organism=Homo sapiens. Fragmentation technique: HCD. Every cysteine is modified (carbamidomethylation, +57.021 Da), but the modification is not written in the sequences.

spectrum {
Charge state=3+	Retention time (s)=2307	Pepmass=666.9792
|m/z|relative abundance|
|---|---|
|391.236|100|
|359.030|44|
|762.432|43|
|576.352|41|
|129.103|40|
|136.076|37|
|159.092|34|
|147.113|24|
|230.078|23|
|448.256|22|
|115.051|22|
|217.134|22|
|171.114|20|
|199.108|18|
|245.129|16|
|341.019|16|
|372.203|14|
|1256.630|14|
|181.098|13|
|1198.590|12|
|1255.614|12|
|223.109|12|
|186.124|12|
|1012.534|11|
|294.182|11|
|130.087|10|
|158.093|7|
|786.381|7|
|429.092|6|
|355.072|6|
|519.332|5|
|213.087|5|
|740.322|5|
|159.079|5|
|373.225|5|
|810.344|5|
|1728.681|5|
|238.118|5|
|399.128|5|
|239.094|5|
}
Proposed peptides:
1. GGDPTGTGTGGESYWGKPFK, 0.99
Modified residues: none | Formula: C89H127N23O30 | Monoisotopic mass: 1997.9119 Da | Mass error: +1.9 ppm | Share of listed intensity explained: 78% | Bond coverage: 12 of 19 | Protein match: RING-type E3 ubiquitin-protein ligase PPIL2 (PPIL2, Q13356) | Residues: 332-351 | Organism: Homo sapiens | Observed mass: 1997.916 Da | Residues the ladder does not order: P4-T5, G6-T9, G11-E12, S13-Y14
Assignments: 391.236 y3; 762.432 y6; 576.352 y5; 129.103 y1-H2O; 136.076 imm Y; 159.092 imm W; 147.113 y1; 230.078 b3; 115.051 b2; 217.134 internal PF-CO; 171.114 internal PT-CO; 199.108 internal PT; 245.129 internal PF; 372.203 internal WGK; 181.098 internal PT-H2O; 1198.590 y10; 1255.614 y11; 186.124 internal GK; 1012.534 y8; 294.182 y2; 130.087 y1-NH3; 786.381 y15++; 519.332 y4; 213.087 internal DP; 159.079 internal TG; 373.225 y3-H2O